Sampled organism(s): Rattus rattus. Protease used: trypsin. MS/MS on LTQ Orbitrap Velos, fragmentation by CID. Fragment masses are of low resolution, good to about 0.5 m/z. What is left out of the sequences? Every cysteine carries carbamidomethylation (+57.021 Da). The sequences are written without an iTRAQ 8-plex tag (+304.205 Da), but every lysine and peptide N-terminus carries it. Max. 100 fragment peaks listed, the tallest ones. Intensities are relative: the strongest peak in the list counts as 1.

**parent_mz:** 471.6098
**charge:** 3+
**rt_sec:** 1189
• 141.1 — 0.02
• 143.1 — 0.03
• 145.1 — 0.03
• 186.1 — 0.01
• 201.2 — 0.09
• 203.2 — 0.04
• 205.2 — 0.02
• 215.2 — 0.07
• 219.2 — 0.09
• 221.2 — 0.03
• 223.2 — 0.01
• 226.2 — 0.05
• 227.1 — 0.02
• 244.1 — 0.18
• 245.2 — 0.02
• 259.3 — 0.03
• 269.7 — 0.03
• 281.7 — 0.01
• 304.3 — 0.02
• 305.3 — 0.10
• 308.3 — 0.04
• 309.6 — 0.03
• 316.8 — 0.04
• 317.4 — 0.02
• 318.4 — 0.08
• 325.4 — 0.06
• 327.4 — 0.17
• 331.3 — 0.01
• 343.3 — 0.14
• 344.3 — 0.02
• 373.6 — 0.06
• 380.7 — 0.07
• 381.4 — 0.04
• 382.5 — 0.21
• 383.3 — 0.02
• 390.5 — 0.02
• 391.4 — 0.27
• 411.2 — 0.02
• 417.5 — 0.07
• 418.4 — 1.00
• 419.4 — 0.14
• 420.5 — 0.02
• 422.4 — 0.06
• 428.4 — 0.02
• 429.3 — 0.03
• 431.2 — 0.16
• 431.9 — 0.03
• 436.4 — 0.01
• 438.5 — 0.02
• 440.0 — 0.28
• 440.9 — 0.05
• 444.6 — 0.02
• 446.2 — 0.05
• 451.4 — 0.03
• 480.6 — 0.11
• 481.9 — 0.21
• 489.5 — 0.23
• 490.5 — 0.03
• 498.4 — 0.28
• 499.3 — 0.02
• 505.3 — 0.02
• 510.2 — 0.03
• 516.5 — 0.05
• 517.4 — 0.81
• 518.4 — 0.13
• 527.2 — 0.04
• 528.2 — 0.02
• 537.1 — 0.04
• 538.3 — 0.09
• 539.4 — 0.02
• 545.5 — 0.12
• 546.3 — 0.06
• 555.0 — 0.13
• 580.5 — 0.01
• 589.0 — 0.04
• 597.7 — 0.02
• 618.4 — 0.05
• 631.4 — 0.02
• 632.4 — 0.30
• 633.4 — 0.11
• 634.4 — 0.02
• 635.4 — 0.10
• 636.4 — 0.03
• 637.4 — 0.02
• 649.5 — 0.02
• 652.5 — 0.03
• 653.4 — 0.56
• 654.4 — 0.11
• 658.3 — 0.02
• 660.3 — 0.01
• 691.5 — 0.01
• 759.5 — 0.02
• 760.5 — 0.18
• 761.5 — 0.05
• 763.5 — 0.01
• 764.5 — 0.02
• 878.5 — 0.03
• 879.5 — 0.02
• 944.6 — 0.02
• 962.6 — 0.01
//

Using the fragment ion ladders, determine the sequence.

The precursor sits at m/z 471.6098 with charge 3+, so the neutral mass is 1411.808 Da.

y ions read from the C-terminal end; the starting point is water plus a proton (19.018):
y1 451.4: +432.4 = K(+304.21)
y2 538.3: +86.9 = S
y3 653.4: +115.1 = D
Spacing between the final y ion and MH+: 759.4 = a gap (residues unknown)

With a proton (1.007) as the starting point, the b ladder from the N-terminus reads:
b2 517.4: +516.4 = a gap that may be D + P, or L/I + V, after taking off the terminal +304.21 (this step gives no order)
b3 632.4: +115.0 = D
b4 760.5: +128.1 = Q
Spacing between the final b ion and MH+ minus water: 634.3 = a gap (residues unknown)

Sequence with mass gaps: [516.4 Da]DQDSK.

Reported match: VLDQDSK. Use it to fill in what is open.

The gap of 516.4 is (itraq8)-VL, calculated 516.358.
Peptide mass: 1411.813 Da (calculated).

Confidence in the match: 99%
Identified fragments:
m/z 327.4: y3 2+
m/z 382.5: y4-H2O 2+
m/z 391.4: y4 2+
m/z 451.4: y1
m/z 481.9: b6 2+
m/z 489.5: a2
m/z 517.4: b2
m/z 518.4: b2 iso1
m/z 538.3: y2
m/z 539.4: y2 iso1
m/z 632.4: b3
m/z 633.4: b3 iso1
m/z 635.4: y3-H2O
m/z 653.4: y3
m/z 654.4: y3 iso1
m/z 760.5: b4
m/z 761.5: b4 iso1